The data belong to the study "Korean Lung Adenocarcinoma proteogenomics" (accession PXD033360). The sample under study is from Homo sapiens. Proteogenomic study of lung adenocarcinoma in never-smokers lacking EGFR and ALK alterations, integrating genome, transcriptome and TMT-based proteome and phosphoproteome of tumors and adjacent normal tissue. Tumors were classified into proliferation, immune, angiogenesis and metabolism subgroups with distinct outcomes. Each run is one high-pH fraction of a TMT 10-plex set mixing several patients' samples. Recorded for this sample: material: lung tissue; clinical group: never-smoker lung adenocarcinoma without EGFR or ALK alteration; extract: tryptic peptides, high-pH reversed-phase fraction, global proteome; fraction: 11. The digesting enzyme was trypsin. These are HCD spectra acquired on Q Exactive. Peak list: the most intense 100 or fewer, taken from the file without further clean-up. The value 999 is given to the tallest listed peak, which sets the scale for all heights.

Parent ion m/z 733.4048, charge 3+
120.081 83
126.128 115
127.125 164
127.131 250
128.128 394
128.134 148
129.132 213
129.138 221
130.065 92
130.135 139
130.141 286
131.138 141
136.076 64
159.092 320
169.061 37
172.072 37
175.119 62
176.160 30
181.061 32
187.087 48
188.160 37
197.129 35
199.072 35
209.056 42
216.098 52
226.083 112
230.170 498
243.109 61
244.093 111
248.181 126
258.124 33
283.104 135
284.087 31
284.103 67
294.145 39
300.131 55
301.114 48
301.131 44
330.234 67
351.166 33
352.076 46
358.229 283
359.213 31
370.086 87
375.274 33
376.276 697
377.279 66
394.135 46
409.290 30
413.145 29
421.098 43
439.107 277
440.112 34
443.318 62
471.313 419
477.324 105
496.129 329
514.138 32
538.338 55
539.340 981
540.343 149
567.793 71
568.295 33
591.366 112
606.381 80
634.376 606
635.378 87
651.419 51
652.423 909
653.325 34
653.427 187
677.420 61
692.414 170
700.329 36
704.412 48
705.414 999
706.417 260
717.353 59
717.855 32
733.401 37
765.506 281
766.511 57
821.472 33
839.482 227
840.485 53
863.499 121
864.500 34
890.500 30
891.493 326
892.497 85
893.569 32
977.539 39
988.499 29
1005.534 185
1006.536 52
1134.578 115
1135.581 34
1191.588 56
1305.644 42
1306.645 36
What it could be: {"[+229.1629]-QLYAWNEGNQIIYK[+229.1629]": "near certain"}
Elemental formula: C97[13C]8H158N22[15N]2O27; Error: -0.5 ppm; Share of listed intensity explained: 78%; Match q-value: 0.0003; Source protein: Olfactomedin-like protein 1 (OLFML1, Q6UWY5); Protein positions: 379-392; Taxon: Homo sapiens; Residues the ladder does not order: G8-N9
Ion assignments:
376.276,y1 +K[+229.1629]
539.340,y2 +Y
652.423,y3 +I
765.506,y4 +I
893.569,y5 +Q
358.229,b1 +[+229.1629]-Q
471.313,b2 +L
634.376,b3 +Y
705.414,b4 +A
891.493,b5 +W
1005.534,b6 +N
1134.578,b7 +E
1305.644,b9 +GN
330.234,a1
443.318,a2
606.381,a3
677.420,a4
863.499,a5
977.539,a6
733.401,precursor+++
172.072,GN internal
216.098,NE-CO internal
226.083,NE-H2O internal
243.109,NQ internal
244.093,NE internal
258.124,AW internal
283.104,NEG-H2O internal
300.131,GNQ internal
301.114,NEG internal
301.131,WN internal
136.076,immonium Y
159.092,immonium W
230.170,cleaved tag
126.128,reporter
127.125,reporter
127.131,reporter
128.128,reporter
128.134,reporter
129.132,reporter
129.138,reporter
130.135,reporter
130.141,reporter
131.138,reporter
377.279,y1 isotope
540.343,y2 isotope
635.378,b3 isotope
653.427,y3 isotope
706.417,b4 isotope
766.511,y4 isotope
864.500,a5 isotope
892.497,b5 isotope
1006.536,b6 isotope
1135.581,b7 isotope
1306.645,b9 isotope